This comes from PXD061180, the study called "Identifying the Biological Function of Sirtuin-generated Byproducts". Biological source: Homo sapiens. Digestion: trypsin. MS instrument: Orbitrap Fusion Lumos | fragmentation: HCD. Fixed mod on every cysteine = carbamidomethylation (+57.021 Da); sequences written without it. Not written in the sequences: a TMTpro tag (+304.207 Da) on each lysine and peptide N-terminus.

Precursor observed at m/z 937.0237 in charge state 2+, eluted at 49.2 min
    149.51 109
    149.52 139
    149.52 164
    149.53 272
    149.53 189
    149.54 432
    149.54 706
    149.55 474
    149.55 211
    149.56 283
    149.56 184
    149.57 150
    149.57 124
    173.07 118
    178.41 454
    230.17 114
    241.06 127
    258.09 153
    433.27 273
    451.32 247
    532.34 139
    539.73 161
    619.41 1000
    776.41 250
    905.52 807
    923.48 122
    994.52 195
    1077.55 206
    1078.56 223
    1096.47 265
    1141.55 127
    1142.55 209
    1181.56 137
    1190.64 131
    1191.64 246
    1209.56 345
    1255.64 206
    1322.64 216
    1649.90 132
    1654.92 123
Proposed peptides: {"QVEDFAM(ox)IPAK": 0.99}
Mods: oxidation on M7
Molecular formula: C72[13C]14H139N15[15N]4O24S
Calculated monoisotopic mass: 1872.0312 Da
Protein: DNA-directed RNA polymerase III subunit RPC3 (POLR3C, Q9BUI4)
Precursor neutral mass: 1872.033 Da
Order taken from the database: E3-D4, P9-A10
Peak assignments:
451.32  y1
619.41  y3
433.27  b1
532.34  b2
776.41  b4
923.48  b5
994.52  b6
1141.55  b7
1077.55  b7-64
1190.64  b8-64
1078.56  b7-64 iso1